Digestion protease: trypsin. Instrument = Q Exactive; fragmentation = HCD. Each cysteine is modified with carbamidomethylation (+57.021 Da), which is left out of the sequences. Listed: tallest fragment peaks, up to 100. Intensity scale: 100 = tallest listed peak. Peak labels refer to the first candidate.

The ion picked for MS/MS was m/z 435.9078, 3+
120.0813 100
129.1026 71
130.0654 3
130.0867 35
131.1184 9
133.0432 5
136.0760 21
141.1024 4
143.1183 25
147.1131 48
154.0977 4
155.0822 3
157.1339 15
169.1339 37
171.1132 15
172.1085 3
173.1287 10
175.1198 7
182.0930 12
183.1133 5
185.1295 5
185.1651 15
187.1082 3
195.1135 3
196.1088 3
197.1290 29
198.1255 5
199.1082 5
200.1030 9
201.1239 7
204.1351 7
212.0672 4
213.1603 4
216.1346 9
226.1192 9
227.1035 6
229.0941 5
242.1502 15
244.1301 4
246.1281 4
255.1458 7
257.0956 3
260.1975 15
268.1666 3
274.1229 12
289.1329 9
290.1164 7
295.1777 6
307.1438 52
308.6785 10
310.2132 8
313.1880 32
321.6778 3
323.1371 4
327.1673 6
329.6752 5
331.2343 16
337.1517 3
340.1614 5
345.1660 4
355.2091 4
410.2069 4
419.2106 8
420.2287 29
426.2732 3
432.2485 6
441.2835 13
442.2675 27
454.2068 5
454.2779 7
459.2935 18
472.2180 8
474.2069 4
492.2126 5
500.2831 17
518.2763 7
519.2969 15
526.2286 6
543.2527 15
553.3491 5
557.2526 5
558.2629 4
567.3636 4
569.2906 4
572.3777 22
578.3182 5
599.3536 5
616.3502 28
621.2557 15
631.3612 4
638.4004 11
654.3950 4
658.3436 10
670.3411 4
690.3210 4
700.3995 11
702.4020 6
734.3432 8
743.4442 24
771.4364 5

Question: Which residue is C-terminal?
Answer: Lysine, i.e. K.

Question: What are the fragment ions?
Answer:
| m/z | ion |
|---|---|
| 147.1131 | y1 |
| 260.1975 | y2 |
| 331.2343 | y3 |
| 459.2935 | y4 |
| 572.3777 | y5 |
| 492.2126 | b4 |
| 621.2557 | b5 |
| 734.3432 | b6 |
| 129.1026 | y1-H2O |
| 130.0867 | y1-NH3 |
| 441.2835 | y4-H2O |
| 442.2675 | y4-NH3 |
| 474.2069 | b4-H2O |
| 670.3411 | b6-CH4SO |

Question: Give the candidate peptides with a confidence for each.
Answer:
  M(ox)SKEEIIQAIK - firm, 99%

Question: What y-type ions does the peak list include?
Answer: y1, y2, y3, y4 and y5.

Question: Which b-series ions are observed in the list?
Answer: b4, b5 and b6.

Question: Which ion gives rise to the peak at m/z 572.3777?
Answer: At m/z 572.3777: y5, corresponding to the last 5 residues (IQAIK), charge 1+.

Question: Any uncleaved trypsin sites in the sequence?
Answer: 1, C-terminal to K3.